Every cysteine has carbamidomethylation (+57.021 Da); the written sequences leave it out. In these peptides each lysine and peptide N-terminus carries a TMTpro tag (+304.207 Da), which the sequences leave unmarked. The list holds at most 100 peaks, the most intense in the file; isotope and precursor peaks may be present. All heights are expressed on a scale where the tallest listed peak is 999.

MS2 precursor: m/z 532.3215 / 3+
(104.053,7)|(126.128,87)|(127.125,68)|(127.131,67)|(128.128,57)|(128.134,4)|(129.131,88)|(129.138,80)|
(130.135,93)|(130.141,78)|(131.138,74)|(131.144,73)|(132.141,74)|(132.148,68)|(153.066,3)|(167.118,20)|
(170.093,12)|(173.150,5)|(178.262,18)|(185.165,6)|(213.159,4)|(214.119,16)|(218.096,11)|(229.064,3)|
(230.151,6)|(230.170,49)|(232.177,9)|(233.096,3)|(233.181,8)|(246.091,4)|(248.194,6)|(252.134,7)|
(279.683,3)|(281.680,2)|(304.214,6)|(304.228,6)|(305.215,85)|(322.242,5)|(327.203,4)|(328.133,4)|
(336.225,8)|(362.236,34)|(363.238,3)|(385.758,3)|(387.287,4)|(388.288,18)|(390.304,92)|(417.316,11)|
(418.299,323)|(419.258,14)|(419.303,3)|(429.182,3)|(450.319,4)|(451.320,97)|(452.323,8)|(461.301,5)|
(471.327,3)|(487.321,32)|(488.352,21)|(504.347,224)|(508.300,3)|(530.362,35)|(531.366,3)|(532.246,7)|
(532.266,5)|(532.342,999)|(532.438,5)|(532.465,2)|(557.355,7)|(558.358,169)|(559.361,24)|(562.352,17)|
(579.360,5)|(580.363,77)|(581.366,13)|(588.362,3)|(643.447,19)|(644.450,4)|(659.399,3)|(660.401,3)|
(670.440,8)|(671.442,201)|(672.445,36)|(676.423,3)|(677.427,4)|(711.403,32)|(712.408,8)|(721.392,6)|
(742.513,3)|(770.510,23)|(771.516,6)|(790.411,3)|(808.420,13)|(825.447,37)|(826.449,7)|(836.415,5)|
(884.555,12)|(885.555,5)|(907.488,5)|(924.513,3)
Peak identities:
* 451.320 = y_1 +K
* 580.363 = y_2 +E
* 711.403 = y_3 +M
* 825.447 = y_4 +N
* 924.513 = y_5 +V
* 362.236 = b_1 +G
* 558.358 = b_3 +PV
* 671.442 = b_4 +L
* 770.510 = b_5 +V
* 884.555 = b_6 +N
* 562.352 = y_2-H2O
* 281.680 = y_2-H2O(2+)
* 808.420 = y_4-NH3
* 907.488 = y_5-NH3
* 530.362 = a_3
* 643.447 = a_4
* 742.513 = a_5
* 185.165 = VL-CO internal
* 213.159 = VL internal
* 214.119 = VN internal
* 218.096 = NM-CO internal
* 246.091 = NM internal
* 327.203 = LVN internal
* 104.053 = imm. M
* 305.215 = cleaved tag
* 126.128 = reporter ion
* 127.125 = reporter ion
* 127.131 = reporter ion
* 128.128 = reporter ion
* 128.134 = reporter ion
* 129.131 = reporter ion
* 129.138 = reporter ion
* 130.135 = reporter ion
* 130.141 = reporter ion
* 131.138 = reporter ion
* 131.144 = reporter ion
* 132.141 = reporter ion
* 132.148 = reporter ion
* 363.238 = b_1 iso1
* 452.323 = y_1 iso1
* 531.366 = a_3 iso1
* 559.361 = b_3 iso1
* 581.366 = y_2 iso1
* 644.450 = a_4 iso1
* 672.445 = b_4 iso1
* 712.408 = y_3 iso1
* 771.516 = b_5 iso1
* 826.449 = y_4 iso1
* 885.555 = b_6 iso1
Potential peptides:
1) GPVLVNMEK	firm, 99%
Modified residues: only the fixed ones; Elemental formula: C59[13C]14H125N13[15N]4O19S; Calculated monoisotopic mass: 1593.9409 Da; Explained intensity: 49%; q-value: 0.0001; Organism: Mus musculus; Observed mass: 1593.943 Da

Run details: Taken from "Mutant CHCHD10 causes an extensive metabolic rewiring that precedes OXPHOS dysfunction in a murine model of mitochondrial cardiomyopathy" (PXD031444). Sample species: Mus musculus. The sample: material: heart. Digestion: trypsin. Peptides were fragmented with HCD and the spectra were recorded on Orbitrap Fusion Lumos.